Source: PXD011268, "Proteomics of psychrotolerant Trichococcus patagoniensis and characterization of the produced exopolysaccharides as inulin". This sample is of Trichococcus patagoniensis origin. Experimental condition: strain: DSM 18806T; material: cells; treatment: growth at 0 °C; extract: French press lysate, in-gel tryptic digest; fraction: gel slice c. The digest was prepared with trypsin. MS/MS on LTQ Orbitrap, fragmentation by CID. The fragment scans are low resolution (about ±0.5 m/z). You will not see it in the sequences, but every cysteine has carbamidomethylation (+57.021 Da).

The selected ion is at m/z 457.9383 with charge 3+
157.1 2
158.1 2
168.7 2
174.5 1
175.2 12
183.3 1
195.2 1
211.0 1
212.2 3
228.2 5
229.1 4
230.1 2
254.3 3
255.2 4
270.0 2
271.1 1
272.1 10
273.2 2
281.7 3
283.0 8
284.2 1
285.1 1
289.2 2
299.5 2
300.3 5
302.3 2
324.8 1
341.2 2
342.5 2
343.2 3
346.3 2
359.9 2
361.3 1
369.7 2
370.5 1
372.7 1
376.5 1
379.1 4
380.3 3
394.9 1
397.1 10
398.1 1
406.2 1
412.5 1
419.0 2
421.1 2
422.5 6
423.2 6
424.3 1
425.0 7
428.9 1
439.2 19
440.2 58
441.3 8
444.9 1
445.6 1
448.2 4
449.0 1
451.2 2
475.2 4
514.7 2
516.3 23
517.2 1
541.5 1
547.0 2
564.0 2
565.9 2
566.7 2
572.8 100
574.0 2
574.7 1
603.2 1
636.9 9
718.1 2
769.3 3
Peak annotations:
y1-NH3+ 158.1
y1+ 175.2
b2+ 228.2
y7-H2O+++ 272.1
y6++ 359.9
b8-H2O++ 440.2
y4+ 475.2
y9++ 516.3
y10++ 572.8
y11++ 636.9
Plausible peptides:
1) VKILSIDKENGR, 99%
Formula: C59H106N18O19 | Backbone bonds with an ion: 6 of 11 | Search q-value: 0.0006 | Protein match: SSU ribosomal protein S1P (C8U37_10772, A0A2T5ILJ9) | Organism: Trichococcus patagoniensis